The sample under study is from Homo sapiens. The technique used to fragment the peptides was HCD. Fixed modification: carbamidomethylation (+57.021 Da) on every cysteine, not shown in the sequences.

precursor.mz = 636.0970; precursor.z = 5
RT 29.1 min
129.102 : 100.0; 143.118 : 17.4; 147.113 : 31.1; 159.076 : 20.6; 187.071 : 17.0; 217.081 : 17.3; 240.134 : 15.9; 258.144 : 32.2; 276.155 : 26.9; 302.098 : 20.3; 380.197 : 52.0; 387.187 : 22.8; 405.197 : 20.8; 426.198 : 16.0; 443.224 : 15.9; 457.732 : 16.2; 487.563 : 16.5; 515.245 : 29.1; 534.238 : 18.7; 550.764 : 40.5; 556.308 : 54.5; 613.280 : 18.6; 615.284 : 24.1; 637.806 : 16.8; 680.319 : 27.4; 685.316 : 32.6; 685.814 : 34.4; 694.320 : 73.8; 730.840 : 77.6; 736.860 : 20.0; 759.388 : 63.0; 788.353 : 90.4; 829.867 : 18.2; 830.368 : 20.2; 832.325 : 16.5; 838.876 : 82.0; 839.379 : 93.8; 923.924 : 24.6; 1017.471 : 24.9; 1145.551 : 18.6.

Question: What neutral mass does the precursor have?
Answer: The m/z less the proton mass (1.00728), all multiplied by 5, is 3175.449 Da.

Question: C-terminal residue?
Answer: Lysine, i.e. K.

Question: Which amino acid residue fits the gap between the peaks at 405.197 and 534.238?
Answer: The two peaks differ by 129.041; this matches glutamate (E), residue mass 129.043.

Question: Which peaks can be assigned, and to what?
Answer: {"129.102": "y1-H2O", "147.113": "y1", "159.076": "int(TG)", "187.071": "int(DA)", "217.081": "int(TD)", "258.144": "y2-H2O", "276.155": "y2", "302.098": "int(DDA)", "380.197": "y6^2", "387.187": "y3-H2O", "405.197": "y3", "426.198": "b4-NH3", "443.224": "b4", "457.732": "b8^2", "487.563": "y12^3", "515.245": "b9^2", "534.238": "y4", "550.764": "b10^2", "556.308": "b5", "613.280": "int(PKEEE)", "615.284": "b11^2", "637.806": "y10^2", "685.316": "b13-H2O^2", "685.814": "b13-H2O^2+i", "694.320": "b13^2", "730.840": "y12^2", "759.388": "y6", "788.353": "y13^2", "829.867": "y14-H2O^2", "830.368": "y14-NH3^2", "838.876": "y14^2", "839.379": "y14^2+i", "923.924": "y16^2", "1017.471": "y8"}

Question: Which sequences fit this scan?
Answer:
1. KDQALKDDDAETGLTDGEEKEEPKEEEK (0.99)

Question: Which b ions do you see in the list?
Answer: b4, b5, b8, b9, b10, b11 and b13.

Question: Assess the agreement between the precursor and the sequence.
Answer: The calculated m/z comes out at 636.0978, for an error of -1.3 ppm.

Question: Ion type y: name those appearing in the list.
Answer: y1, y2, y3, y4, y6, y8, y10, y12, y13, y14 and y16.